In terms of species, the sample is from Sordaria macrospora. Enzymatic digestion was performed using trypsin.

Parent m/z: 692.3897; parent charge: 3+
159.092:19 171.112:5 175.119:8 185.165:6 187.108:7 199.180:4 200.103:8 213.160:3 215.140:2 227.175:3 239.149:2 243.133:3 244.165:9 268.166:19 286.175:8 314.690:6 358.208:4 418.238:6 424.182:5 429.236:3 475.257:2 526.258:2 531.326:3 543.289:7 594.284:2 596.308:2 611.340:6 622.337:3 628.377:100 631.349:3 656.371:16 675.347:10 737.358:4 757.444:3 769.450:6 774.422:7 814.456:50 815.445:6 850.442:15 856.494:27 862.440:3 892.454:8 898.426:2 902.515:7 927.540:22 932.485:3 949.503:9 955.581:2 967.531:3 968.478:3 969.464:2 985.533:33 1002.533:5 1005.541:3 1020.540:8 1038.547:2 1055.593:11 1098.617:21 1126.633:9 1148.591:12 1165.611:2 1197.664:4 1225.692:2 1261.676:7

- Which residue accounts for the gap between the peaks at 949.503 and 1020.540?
  The match is alanine (A): gap 71.037, residue mass 71.037.

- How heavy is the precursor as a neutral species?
  First m/z − 1.00728, then × 3: 2074.147 Da.

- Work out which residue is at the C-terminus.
  Arginine, R.

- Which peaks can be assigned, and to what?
  y1 +R at 175.119; y4 +TAA at 418.238; y5 +L at 531.326; y6 +P at 628.377; y6^2 at 314.690; y7 +W at 814.456; y8 +L at 927.540; y9 +Q at 1055.593; y10 +A at 1126.633; y11 +V at 1225.692; b7 at 737.358; b8 +L at 850.442; b9 +V at 949.503; b9^2 at 475.257; b10 +A at 1020.540; b11 +Q at 1148.591; b12 +L at 1261.676; b12^2 at 631.349; y6-NH3 at 611.340; b2-H2O at 239.149; b9-NH3 at 932.485; b10-H2O at 1002.533; b12-H2O^2 at 622.337; int GL at 171.112; int LV-CO at 185.165; int AQ at 200.103; int LV at 213.160; int LT at 215.140; int LTA-H2O at 268.166; int LTA at 286.175; int PPND at 424.182; int PPNDGL at 594.284; W immonium at 159.092

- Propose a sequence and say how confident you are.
  KQPPNDGLVAQLWPLTAAR, good

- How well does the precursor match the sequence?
  By calculation the m/z is 692.3847, which means an error of +7.2 ppm.

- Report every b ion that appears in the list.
  b7, b8, b9, b10, b11 and b12.

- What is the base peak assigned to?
  Peak m/z 628.377 -> y6: the last 6 residues (PLTAAR), charge 1+.